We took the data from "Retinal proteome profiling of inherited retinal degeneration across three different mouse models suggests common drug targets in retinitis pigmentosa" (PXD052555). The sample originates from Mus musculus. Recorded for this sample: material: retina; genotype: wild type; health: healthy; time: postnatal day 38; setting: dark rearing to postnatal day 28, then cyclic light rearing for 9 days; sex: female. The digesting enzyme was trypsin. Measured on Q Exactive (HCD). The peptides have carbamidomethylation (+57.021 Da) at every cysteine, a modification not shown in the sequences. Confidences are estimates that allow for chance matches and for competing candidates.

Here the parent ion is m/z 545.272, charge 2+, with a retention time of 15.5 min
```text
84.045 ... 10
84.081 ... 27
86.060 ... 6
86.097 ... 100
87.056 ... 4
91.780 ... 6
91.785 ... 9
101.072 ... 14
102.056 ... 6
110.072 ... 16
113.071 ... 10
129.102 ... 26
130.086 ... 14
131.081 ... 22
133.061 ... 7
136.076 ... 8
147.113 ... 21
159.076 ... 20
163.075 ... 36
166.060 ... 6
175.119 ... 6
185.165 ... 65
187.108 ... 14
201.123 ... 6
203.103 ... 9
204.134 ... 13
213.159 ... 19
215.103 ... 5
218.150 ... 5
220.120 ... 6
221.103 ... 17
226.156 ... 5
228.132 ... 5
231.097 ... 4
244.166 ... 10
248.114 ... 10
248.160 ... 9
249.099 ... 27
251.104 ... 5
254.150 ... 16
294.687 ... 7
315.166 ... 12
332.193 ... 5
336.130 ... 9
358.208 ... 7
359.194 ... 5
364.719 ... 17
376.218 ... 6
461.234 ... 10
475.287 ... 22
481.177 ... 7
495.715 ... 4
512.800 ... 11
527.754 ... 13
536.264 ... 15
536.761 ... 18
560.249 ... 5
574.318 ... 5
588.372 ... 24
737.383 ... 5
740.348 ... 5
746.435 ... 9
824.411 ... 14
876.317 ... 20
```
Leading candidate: QHSYIEQGK
ID confidence: very strong
Share of listed intensity explained: 45%; Protein match: Transcriptional repressor CTCF (Ctcf, Q61164); Location: 459-467; Taxon: Mus musculus; Precursor neutral mass: 1088.529 Da; Residues the ladder does not order: Q1-H2
Fragment assignments: y1 (147.113); y2 (204.134); y3 (332.193); y4 (461.234); y5 (574.318); y6 (737.383); y7 (824.411); y1-18 (129.102); y1-17 (130.086); y2-17 (187.108); y3-17 (315.166); b2-18 (248.114); b2-17 (249.099); b3-17 (336.130); a1 (101.072); prec-18(2+) (536.264); prec-17(2+) (536.761); immonium E-18 (84.045); immonium K-17 (84.081); immonium L/I (86.097); immonium E (102.056); immonium H (110.072); immonium Y (136.076)